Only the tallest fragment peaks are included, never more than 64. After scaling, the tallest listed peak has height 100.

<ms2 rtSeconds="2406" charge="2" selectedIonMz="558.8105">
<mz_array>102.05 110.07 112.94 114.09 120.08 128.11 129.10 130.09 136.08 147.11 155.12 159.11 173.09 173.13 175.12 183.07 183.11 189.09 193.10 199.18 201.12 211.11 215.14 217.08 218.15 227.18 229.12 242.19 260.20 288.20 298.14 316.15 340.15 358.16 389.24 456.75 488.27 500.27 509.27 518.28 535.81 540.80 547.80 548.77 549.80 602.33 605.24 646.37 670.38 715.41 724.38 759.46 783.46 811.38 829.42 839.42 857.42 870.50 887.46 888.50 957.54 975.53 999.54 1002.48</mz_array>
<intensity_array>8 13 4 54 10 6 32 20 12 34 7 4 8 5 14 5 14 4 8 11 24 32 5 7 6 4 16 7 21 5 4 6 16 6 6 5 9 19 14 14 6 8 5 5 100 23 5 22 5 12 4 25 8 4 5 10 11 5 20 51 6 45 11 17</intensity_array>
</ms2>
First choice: [Acetyl]-VSELKEELK - confident, 99%
Modified residues: acetylation on the N-terminus | Monoisotopic mass: 1115.6074 Da | Protein match: Heterogeneous nuclear ribonucleoprotein U (HNRNPU, Q00839) | Position in protein: 13-21 | Species: Homo sapiens | Observed mass: 1115.606 Da
Identified fragments: 102.05 -> imm E; 114.09 -> a1; 129.10 -> y1-H2O; 130.09 -> y1-NH3; 147.11 -> y1; 189.09 -> SE-CO internal; 201.12 -> a2; 211.11 -> b2-H2O; 217.08 -> SE internal; 229.12 -> b2; 260.20 -> y2; 340.15 -> b3-H2O; 358.16 -> b3; 389.24 -> y3; 488.27 -> y8++; 500.27 -> y4-H2O; 518.28 -> y4; 549.80 -> parent-H2O++; 646.37 -> y5; 759.46 -> y6; 829.42 -> a7; 839.42 -> b7-H2O; 857.42 -> b7; 888.50 -> y7; 975.53 -> y8

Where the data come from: This one is from Homo sapiens. Protein cleavage by trypsin. How were the ions fragmented? By HCD.